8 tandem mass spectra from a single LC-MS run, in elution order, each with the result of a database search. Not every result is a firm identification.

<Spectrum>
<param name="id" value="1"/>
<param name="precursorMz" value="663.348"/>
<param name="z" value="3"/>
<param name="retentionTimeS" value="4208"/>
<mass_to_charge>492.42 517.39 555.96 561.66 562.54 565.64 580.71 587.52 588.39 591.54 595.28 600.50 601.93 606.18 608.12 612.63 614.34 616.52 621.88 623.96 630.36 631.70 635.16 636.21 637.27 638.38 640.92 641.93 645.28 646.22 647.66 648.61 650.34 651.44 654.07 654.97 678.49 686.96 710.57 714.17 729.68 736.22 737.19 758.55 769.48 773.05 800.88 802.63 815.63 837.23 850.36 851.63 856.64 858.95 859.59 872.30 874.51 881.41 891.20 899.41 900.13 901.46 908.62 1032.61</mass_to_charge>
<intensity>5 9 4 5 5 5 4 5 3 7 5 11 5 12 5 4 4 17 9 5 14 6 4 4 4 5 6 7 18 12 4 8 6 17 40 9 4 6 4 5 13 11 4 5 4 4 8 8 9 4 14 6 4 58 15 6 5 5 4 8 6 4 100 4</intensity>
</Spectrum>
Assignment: TAVSNNADNKN(+0.98)ELVSLAVK
How sure: long shot, 20%
Not ruled out: TAVSNN(+0.98)ADNKNELVSLAVK - long shot, 20%; TAVSNNADN(+0.98)KNELVSLAVK - long shot, 20%; TAVSN(+0.98)NADNKNELVSLAVK - long shot, 5%
The peaks do not settle the modification site.
Interpreted peaks under the best match:
* 908.62 = y17++
* 858.95 = y16++
* 616.52 = y6+
* 630.36 = b12++ or a7+
* 729.68 = y7+
* 606.18 = y17+++
* 815.63 = y15++
* 517.39 = y5+
* 587.52 = b6+

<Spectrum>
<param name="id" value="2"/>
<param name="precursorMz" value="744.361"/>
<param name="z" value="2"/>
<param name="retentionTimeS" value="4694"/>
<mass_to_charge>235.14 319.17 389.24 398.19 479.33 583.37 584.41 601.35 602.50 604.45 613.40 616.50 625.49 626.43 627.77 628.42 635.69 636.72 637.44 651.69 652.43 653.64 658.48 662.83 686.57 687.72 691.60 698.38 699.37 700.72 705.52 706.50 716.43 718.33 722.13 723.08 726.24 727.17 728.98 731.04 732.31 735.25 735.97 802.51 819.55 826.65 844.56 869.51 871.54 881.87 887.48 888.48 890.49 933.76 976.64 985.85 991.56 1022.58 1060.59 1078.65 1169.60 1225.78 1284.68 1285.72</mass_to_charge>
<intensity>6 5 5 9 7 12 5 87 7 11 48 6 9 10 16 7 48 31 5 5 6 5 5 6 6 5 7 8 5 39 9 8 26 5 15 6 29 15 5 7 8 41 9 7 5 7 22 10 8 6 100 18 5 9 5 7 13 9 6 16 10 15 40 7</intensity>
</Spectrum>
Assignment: YVFSFKDPNAN(+0.98)GK
How sure: near certain, 98%
Bonds covered: 8 of 12 | Protein's organism: Staphylococcus aureus
Interpreted peaks:
* 887.48 = b7+
* 601.35 = y6+
* 613.40 = y11++
* 735.25 = prec-H2O++
* 1284.68 = b11+
* 716.43 = y7+
* 844.56 = y8+
* 888.48 = b7+ 13C
* 1078.65 = y10+
* 1225.78 = y11+
* 991.56 = y9+
* 583.37 = y6-H2O+
* 604.45 = y11-H2O++
* 869.51 = b7-H2O+
* 626.43 = b5-H2O+
* 1169.60 = b10+
* 698.38 = y7-H2O+
* 1285.72 = b11+ 13C
* 602.50 = y6+ 13C
* 479.33 = b4-H2O+
* 235.14 = a2+
* 1060.59 = y10-H2O+
* 616.50 = a5+
* 319.17 = y3+

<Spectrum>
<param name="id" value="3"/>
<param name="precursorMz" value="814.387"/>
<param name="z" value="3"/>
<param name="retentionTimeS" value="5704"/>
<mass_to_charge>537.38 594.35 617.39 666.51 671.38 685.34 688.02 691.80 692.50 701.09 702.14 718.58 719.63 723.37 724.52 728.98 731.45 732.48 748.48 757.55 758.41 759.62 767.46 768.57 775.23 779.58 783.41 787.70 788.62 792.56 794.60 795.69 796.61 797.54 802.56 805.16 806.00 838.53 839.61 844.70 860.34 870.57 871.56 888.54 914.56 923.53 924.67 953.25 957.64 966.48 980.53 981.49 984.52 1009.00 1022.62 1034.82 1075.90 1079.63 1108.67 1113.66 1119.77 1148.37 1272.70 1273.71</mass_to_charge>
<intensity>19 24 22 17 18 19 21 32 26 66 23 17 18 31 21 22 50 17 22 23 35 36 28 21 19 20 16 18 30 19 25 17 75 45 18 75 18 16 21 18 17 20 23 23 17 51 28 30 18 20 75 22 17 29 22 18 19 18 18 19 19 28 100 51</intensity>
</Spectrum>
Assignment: (+57.02)-GDKIAEAEAAGADYVGEAEYVQK
How sure: long shot, 15%
Not ruled out: GDKIAEAEAAGADYVGEAE(+57.02)YVQK - long shot, 15%
The peaks do not settle the modification site.
Interpreted peaks under the best match:
* 923.53 = y8+
* 759.62 = b15++
* 788.62 = b16++
* 953.25 = b19++
* 1148.37 = b22++
* 924.67 = y8+ 13C
* 888.54 = b18++
* 871.56 = b8+
* 1022.62 = y9+
* 537.38 = y4+
* 671.38 = b6+
* 666.51 = y5+

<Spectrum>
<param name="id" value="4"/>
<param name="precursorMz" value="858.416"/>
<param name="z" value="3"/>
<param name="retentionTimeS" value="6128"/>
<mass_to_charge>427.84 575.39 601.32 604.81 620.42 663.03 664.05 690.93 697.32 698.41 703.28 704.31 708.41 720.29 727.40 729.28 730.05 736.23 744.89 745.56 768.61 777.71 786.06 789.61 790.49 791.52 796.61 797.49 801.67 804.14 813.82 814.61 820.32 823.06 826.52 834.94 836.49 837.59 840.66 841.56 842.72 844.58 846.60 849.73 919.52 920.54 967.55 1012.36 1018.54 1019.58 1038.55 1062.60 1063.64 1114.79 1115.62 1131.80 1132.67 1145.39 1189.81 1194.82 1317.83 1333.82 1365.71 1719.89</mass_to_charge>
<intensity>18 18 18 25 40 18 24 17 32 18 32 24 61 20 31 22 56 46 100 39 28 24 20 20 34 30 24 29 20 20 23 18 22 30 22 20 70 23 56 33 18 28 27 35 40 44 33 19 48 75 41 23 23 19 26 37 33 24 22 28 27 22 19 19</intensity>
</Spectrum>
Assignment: DREQVVSTFMGN(+0.98)GLAIPHGTDEAK
How sure: very likely, 85%
Bonds covered: 9 of 23 | Protein's organism: Staphylococcus aureus
Interpreted peaks:
* 1038.55 = y10+
* 620.42 = y6+
* 967.55 = y9+
* 727.40 = b6+
* 797.49 = b7-NH3+
* 768.61 = b14++
* 604.81 = y12++
* 1062.60 = b9+
* 820.32 = y23+++
* 804.14 = b15++
* 1365.71 = b12+
* 1719.89 = b16+
* 427.84 = y8++
* 690.93 = y14++

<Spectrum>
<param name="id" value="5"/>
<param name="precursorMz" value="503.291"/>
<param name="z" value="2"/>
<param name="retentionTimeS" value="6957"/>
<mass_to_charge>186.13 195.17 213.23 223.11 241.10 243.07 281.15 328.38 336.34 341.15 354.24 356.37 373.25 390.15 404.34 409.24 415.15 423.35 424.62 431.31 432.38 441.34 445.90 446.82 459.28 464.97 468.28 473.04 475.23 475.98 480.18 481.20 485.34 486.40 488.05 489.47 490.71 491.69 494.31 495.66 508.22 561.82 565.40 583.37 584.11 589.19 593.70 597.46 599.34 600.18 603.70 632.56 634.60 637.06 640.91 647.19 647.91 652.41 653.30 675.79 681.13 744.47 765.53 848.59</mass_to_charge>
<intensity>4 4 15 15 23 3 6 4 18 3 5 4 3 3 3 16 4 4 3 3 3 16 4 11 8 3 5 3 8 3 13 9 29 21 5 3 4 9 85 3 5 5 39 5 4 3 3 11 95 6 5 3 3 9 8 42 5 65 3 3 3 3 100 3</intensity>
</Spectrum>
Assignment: (+26.02)-LTLSGVFSR
How sure: likely, 75%
Interpreted peaks:
* 765.53 = y7+
* 494.31 = prec-H2O++
* 652.41 = y6+
* 565.40 = y5+
* 241.10 = b2+
* 336.34 = b3-H2O+
* 409.24 = y3+
* 441.34 = b4+
* 213.23 = a2+
* 223.11 = b2-H2O+
* 597.46 = b6+
* 354.24 = b3+
* 423.35 = b4-H2O+
* 848.59 = y8-H2O+
* 653.30 = y6+ 13C
* 744.47 = b7+

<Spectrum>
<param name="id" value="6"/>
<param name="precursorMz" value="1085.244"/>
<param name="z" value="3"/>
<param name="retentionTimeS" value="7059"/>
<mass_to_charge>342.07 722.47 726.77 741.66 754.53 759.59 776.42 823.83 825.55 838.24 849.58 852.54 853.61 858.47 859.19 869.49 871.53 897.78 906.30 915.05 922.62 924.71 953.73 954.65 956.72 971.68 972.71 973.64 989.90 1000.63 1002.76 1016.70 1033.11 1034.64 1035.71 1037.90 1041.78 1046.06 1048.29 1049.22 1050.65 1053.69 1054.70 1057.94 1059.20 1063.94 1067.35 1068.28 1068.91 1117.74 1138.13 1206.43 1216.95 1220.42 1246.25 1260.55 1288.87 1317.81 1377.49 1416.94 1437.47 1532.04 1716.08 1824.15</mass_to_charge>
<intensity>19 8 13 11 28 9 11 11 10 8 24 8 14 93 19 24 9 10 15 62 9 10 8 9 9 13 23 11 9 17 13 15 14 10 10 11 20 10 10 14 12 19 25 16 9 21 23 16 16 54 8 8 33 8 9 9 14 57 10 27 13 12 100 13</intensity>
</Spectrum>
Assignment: not identified

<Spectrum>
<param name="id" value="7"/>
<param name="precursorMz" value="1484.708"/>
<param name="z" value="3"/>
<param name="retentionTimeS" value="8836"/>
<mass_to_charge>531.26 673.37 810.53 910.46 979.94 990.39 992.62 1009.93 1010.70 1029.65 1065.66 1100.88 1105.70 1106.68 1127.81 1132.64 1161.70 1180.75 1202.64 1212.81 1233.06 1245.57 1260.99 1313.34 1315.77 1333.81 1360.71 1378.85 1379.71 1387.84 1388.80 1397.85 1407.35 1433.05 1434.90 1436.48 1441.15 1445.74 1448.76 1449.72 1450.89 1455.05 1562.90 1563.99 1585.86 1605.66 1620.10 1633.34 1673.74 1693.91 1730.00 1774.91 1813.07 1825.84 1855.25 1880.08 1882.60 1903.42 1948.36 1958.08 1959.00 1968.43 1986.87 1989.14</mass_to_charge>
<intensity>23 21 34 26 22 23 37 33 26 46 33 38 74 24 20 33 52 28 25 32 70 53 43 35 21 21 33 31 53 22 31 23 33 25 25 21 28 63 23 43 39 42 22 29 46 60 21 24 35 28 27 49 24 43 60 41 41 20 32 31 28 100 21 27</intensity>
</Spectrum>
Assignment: SSEVNPKPQSDEWFELLEQTSPIDMLASWSESEPTISQK picked at isotope +2
How sure: long shot, 35%
Not ruled out: SSEVNPKPQSDEWFELLEQ(+0.98)TSPIDMLASWSESEPTISQK picked at isotope +1 - long shot, 15%
Deamidation and a 13C precursor both add about 1 Da.
Interpreted peaks under the best match:
* 1105.70 = y10+
* 1233.06 = y22++
* 1855.25 = y32++
* 1449.72 = y13+
* 1455.05 = y38+++
* 1450.89 = y13+ 13C
* 1673.74 = b29++
* 1378.85 = y12+ or b24++
* 1693.91 = y15+
* 1106.68 = y10+ 13C
* 1562.90 = y14+
* 1986.87 = b17+
* 673.37 = y6+

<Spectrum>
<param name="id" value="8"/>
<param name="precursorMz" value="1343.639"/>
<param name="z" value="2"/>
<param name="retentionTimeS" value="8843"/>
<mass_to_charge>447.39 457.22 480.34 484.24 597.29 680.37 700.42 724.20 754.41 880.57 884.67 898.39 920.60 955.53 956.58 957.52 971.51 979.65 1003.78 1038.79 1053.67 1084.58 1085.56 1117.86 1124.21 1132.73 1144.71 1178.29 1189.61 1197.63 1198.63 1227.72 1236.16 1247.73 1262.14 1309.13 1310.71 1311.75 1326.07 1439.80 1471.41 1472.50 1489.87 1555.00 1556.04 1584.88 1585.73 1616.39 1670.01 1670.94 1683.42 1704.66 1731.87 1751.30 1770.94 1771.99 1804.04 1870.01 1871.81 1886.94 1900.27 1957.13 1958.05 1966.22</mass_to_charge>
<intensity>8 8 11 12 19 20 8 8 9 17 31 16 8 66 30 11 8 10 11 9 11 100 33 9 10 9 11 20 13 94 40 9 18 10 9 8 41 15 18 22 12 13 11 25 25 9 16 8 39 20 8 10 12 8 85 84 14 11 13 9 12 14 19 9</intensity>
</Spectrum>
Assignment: ESN(+0.98)GLIDSVTDDEILEAYQLMTTK
How sure: very likely, 90%
Bonds covered: 12 of 23 | Protein's organism: Staphylococcus aureus
Interpreted peaks:
* 1084.58 = y9+
* 1197.63 = y10+
* 1770.94 = y15+
* 1771.99 = y15+ 13C
* 955.53 = y8+
* 1310.71 = y11+
* 1198.63 = y10+ 13C
* 1670.01 = y14+
* 1085.56 = y9+ 13C
* 884.67 = y7+
* 956.58 = y8+ 13C
* 1439.80 = y12+
* 1178.29 = y21++
* 1670.94 = y14+ 13C
* 597.29 = b6-H2O+
* 1958.05 = y17+ 13C
* 898.39 = b9-H2O+
* 1585.73 = b15-NH3+
* 1311.75 = y11+ 13C
* 1957.13 = y17+
* 1731.87 = b16+
* 484.24 = b5-H2O+
* 1870.01 = y16+
* 480.34 = y4+

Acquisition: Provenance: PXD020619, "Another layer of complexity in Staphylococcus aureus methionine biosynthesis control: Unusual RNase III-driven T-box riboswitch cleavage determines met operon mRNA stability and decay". Taxon: Staphylococcus aureus subsp. aureus str. Newman. Protease used: trypsin. Note that fragmentation was by CID. MS2 resolution: low (0.5 m/z tolerance).